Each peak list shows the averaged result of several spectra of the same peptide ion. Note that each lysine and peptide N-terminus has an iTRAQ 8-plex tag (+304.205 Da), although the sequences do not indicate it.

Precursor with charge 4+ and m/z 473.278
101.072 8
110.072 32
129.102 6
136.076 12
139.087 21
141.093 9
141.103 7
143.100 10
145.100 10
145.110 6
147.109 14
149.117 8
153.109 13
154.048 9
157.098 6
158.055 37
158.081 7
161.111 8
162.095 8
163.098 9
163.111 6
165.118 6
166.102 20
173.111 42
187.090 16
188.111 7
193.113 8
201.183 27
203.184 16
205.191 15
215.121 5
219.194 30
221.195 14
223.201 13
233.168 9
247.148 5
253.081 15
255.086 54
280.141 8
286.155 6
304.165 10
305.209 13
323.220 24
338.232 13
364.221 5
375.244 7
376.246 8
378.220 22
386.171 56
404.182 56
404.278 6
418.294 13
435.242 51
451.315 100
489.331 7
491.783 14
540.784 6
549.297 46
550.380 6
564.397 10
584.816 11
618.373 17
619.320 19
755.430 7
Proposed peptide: LAEHNLDASAIK
Chance of being right: 99%
Monoisotopic mass: 1889.0832 Da
Bonds covered: 10 of 11
Order not shown by the fragments: S9-A10
Fragment annotation:
* 110.072 = imm H
* 305.209 = whole tag
* 378.220 = b_4^2
* 418.294 = b_1
* 435.242 = b_5^2
* 451.315 = y_1
* 489.331 = b_2
* 491.783 = b_6^2
* 540.784 = b_7-NH3^2
* 549.297 = b_7^2
* 564.397 = y_2
* 584.816 = b_8^2
* 618.373 = b_3
* 619.320 = b_9-H2O^2
* 755.430 = b_4

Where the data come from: In terms of species, the sample is from Escherichia coli. Ions fragmented via HCD.